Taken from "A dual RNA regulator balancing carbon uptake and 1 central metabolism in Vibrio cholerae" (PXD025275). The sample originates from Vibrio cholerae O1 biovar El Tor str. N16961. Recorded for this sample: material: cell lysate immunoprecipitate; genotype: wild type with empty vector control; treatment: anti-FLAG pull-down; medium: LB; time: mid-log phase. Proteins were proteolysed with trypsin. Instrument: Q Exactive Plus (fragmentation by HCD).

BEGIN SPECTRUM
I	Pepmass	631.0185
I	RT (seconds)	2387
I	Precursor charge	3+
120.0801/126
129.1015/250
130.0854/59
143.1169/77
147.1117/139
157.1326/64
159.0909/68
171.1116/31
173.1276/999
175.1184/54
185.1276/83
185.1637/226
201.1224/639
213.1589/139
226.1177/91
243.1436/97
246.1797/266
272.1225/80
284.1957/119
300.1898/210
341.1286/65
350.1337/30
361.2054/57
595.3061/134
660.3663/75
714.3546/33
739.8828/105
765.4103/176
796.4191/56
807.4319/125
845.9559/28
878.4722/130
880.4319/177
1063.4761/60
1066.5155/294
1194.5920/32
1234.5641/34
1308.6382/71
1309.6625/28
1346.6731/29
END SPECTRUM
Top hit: SIVIAVNKWDGLSFDVK 0.99
Chemical formula: C88H139N21O25
Theoretical neutral mass: 1890.0251 Da
Precursor mass error: +4.5 ppm
Backbone bonds with an ion: 12 of 16
Protein match: GTPase Der (der, Q9KTW7)
Measured neutral mass: 1890.034 Da
Peaks accounted for: a_2 at 173.13 | b_2 at 201.12 | y_9 at 1066.52 | y_2 at 246.18 | y_1-H2O at 129.10 | internal IV-CO at 185.16 | b_3 at 300.19 | y_8 at 880.43 | y_7 at 765.41 | y_1 at 147.11 | internal IV at 213.16 | y_5 at 595.31 | immonium F at 120.08 | internal VIA at 284.20 | y_13++ at 739.88 | internal NK at 243.14 | internal IA at 185.13 | internal AV-CO at 143.12 | y_11 at 1308.64 | immonium W at 159.09 | internal IA-CO at 157.13 | y_1-NH3 at 130.09 | y_3 at 361.21 | y_14++ at 796.42 | y_10 at 1194.59 | internal AV at 171.11 | internal SFD at 350.13 | y_15++ at 845.96